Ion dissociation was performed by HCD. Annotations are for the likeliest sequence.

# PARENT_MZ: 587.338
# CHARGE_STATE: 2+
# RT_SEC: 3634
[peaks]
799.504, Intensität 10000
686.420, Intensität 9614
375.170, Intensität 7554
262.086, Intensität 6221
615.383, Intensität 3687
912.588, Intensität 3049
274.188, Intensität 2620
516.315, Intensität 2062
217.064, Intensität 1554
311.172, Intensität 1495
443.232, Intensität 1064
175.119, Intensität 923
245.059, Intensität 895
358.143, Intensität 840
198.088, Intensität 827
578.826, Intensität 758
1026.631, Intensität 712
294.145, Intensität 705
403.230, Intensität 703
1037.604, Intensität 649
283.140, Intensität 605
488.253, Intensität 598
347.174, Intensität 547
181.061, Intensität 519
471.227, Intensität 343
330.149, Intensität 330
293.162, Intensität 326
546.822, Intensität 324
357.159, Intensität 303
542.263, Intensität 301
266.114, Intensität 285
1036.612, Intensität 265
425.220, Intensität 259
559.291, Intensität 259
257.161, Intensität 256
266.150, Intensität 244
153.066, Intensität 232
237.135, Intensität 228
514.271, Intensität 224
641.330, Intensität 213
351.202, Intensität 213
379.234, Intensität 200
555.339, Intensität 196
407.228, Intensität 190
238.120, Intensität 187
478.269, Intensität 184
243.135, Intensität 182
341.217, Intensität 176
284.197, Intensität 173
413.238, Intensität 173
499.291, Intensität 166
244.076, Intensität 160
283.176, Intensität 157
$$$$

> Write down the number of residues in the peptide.
It contains 10 residues.

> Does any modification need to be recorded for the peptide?
Yes, record oxidation on M1.

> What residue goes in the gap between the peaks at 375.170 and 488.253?
Difference 113.083, in line with leucine or isoleucine (L/I) (residue mass 113.084).

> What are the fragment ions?
mz,ion
175.119,y1 +R
274.188,y2 +V
403.230,y3 +E
516.315,y4 +L
615.383,y5 +V
686.420,y6 +A
799.504,y7 +L
912.588,y8 +L
1026.631,y9 +N
262.086,b2 +M(ox)N
375.170,b3 +L
488.253,b4 +L
559.291,b5 +A
257.161,y2-NH3
499.291,y4-NH3
198.088,b2-CH4SO
244.076,b2-H2O
245.059,b2-NH3
311.172,b3-CH4SO
357.159,b3-H2O
358.143,b3-NH3
471.227,b4-NH3
542.263,b5-NH3
641.330,b6-NH3
347.174,a3
555.339,precursor-CH4SO++
578.826,precursor-NH3++
243.135,internal LE
284.197,internal LAV
341.217,internal NLL
413.238,internal AVLE

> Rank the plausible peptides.
1. M(ox)NLLAVLEVR (prob. 0.99)

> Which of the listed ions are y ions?
y1, y2, y3, y4, y5, y6, y7, y8 and y9.

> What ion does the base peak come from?
Ion y7 is the peak at m/z 799.504: the last 7 residues (LAVLEVR), charge 1+.

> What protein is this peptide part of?
Carbohydrate sulfotransferase 15 (CHST15, Q7LFX5), residues 52 to 61.